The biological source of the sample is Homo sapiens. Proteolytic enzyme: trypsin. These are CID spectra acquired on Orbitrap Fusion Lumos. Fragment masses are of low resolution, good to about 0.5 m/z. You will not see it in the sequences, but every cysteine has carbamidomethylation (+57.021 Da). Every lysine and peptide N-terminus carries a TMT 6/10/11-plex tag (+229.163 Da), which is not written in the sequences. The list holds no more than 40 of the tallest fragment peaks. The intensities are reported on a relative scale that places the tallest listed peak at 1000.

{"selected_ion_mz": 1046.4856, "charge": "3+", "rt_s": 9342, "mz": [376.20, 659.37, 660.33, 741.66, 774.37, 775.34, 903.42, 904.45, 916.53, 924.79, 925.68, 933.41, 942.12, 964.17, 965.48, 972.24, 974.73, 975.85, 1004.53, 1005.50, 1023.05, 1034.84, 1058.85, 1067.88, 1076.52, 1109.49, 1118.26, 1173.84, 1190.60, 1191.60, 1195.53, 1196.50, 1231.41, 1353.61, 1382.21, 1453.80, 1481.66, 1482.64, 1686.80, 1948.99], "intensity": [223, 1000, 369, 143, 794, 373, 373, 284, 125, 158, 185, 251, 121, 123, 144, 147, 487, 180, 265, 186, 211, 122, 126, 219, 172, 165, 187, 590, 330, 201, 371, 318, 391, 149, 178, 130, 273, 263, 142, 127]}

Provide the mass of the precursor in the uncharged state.
Computed: 3136.435 Da. Method: (m/z − 1.00728) × 3.

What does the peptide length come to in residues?
Number of residues: 24.

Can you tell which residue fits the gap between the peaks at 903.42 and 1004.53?
Gap of 101.11 observed, consistent with residue mass 101.05 for threonine (T).

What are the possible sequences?
  GEDESWDFGTGAGFYVDATEDPWK - 99%

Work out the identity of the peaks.
y1 = 376.20, y3 = 659.37, y4 = 774.37, y5 = 903.42, y6 = 1004.53, y8 = 1190.60, y16^2 = 972.24, b6 = 933.41, b8 = 1195.53, b10 = 1353.61, b12 = 1481.66, b12^2 = 741.66, b15^2 = 924.79, b16^2 = 974.73, b18^2 = 1067.88, b19^2 = 1118.26, b16-H2O^2 = 965.48, b17-H2O^2 = 1023.05, b20-H2O^2 = 1173.84, y4 13C = 775.34, y6 13C = 1005.50, y8 13C = 1191.60, b8 13C = 1196.50, b12 13C = 1482.64

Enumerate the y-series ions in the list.
y1, y3, y4, y5, y6, y8 and y16.